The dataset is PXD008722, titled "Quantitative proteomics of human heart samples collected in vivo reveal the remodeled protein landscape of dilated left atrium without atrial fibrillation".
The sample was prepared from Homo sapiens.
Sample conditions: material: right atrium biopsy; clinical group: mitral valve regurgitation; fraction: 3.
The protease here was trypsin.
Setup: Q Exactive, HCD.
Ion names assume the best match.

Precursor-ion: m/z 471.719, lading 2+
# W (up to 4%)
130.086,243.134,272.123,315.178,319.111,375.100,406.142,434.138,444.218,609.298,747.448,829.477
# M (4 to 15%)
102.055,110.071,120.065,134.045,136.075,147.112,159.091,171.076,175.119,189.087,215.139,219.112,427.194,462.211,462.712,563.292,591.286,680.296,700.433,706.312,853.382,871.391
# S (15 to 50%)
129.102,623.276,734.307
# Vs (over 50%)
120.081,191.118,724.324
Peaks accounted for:
- 134.045: y1
- 623.276: y5
- 724.324: y6
- 871.391: y7
- 219.112: b2
- 706.312: y6-H2O
- 853.382: y7-H2O
- 427.194: y7-H2O^2
- 191.118: a2
- 462.712: precursor-H2O^2
- 315.178: internal TGR
- 444.218: internal TGRE
- 102.055: immonium E
- 120.081: immonium F
Call: AFTGREFD
Probability: 0.98
PTMs: none | Share of listed intensity explained: 68% | Bonds covered: 4 of 7 | From protein: Sarcoplasmic/endoplasmic reticulum calcium ATPase 2 (ATP2A2, P16615) | Observed mass: 941.423 Da | Cleavage: one end was not made by the enzyme